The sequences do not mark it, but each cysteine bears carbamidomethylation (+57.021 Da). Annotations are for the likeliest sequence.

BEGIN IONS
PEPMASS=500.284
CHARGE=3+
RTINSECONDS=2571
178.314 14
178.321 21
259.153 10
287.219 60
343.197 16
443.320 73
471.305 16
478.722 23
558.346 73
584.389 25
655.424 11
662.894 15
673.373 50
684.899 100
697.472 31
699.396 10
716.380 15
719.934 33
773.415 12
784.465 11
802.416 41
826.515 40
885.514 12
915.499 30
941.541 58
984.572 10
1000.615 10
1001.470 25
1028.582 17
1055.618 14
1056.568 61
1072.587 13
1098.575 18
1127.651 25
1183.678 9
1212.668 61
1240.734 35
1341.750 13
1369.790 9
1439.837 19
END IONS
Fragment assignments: 716.380 z7 | 1098.575 z10 +RPE | 655.424 c6 | 784.465 c7 +E | 885.514 c8 +T | 1055.618 c10 +LG | 1183.678 c11 +Q | 1341.750 c13 +AS
Candidate sequences:
1) LGITRPETLGQASR (confidence 0.90)
Modified residues: none; Calculated mass: 1497.8263 Da; Explained intensity: 9%; Backbone bonds with an ion: 7 of 13; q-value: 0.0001; Measured neutral mass: 1497.830 Da

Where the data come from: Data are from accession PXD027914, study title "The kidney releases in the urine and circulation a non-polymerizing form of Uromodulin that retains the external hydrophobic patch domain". Recorded for this sample: organism: Homo sapiens; method: Orbitrap Fusion Lumos, trypsin digest, EThcD. The digesting enzyme was trypsin. The fragmentation method was EThcD.